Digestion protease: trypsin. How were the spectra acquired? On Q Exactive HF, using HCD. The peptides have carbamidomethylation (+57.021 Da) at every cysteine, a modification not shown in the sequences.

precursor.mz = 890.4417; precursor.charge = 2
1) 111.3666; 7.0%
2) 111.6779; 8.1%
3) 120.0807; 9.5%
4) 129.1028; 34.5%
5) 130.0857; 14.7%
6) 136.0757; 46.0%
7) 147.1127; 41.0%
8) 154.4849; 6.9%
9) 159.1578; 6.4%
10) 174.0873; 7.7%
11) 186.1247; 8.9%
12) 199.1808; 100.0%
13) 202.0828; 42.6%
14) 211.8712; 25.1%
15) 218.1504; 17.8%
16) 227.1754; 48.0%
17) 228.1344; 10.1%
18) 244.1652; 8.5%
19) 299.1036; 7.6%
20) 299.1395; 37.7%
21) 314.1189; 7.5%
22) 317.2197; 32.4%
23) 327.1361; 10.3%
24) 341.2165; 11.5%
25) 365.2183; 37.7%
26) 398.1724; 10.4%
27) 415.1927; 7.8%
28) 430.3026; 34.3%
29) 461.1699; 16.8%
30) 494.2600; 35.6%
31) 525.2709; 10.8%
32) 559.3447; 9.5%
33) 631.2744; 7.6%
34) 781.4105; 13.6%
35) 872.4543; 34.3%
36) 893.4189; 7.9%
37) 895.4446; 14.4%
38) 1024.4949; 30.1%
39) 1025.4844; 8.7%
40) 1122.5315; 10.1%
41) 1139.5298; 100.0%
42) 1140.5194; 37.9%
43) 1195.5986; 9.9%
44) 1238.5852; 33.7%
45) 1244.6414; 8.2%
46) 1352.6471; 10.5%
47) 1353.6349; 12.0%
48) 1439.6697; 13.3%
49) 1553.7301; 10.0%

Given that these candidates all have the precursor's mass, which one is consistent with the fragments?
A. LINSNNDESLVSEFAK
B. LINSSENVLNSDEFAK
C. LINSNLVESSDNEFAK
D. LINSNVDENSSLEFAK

LINSNVDENSSLEFAK, labeled D.

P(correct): 0.99
Fragment assignments: 120.0807 -> imm(F), 129.1028 -> y1-H2O, 130.0857 -> y1-NH3, 147.1127 -> y1, 174.0873 -> NS-CO internal, 199.1808 -> a2, 202.0828 -> NS internal, 218.1504 -> y2, 227.1754 -> b2, 228.1344 -> IN internal, 341.2165 -> b3, 365.2183 -> y3, 415.1927 -> NSNV internal, 494.2600 -> y4, 525.2709 -> b5-NH3, 781.4105 -> y7, 895.4446 -> y8, 1024.4949 -> y9, 1139.5298 -> y10, 1238.5852 -> y11, 1352.6471 -> y12, 1439.6697 -> y13, 1553.7301 -> y14